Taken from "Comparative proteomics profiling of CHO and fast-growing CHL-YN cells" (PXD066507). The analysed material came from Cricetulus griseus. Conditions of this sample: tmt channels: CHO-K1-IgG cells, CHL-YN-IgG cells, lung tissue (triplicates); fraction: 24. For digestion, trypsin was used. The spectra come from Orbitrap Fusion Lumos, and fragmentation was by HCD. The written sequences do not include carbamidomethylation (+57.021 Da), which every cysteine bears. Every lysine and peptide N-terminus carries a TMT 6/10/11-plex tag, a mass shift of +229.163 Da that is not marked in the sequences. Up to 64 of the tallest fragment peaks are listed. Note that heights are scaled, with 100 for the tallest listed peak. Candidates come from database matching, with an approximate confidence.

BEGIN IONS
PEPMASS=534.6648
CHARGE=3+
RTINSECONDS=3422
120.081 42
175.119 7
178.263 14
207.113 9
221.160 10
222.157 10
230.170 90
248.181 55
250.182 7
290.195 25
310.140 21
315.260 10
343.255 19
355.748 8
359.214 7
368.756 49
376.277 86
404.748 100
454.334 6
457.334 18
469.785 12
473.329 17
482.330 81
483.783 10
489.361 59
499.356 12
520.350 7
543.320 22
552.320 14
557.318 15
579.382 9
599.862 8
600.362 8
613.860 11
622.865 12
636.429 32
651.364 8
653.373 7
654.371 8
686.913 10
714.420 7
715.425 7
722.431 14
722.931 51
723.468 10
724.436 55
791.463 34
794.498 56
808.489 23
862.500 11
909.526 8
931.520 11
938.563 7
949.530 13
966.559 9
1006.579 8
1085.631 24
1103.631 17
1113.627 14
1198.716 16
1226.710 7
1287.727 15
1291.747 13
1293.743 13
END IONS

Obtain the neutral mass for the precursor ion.
Result 1600.973 Da; calc: (m/z − 1.00728) × 3.

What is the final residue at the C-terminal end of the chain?
Residue: lysine (K).

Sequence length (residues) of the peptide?
Residues: 10.

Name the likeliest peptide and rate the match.
1. LRPPDASFLK (99%)

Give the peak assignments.
404.748	b5++
230.170	tag ion
376.277	y1+
482.330	b2-NH3+
489.361	y2+
794.498	y5+
120.081	immonium F
791.463	b5-NH3+
636.429	y3+
290.195	b3-NH3++
1085.631	y8-H2O+
808.489	b5+
543.320	y8-H2O++
310.140	int. PPD
343.255	b1+
1103.631	y8+
1198.716	a9+
557.318	b8++
552.320	y8++
1113.627	b8+
949.530	b7-NH3+
499.356	b2+
862.500	b6-NH3+
613.860	b9++
723.468	y4+
483.783	b7++
315.260	a1+
579.382	b3-NH3+
966.559	b7+
909.526	y6+
1006.579	y7+
1226.710	b9+
938.563	a7+
250.182	b2++

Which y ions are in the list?
y1, y2, y3, y4, y5, y6, y7 and y8.

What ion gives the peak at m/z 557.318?
Peak at m/z 557.318, assigned b8++: the first 8 residues (LRPPDASF), charge 2+.

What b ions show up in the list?
b1, b2, b5, b7, b8 and b9.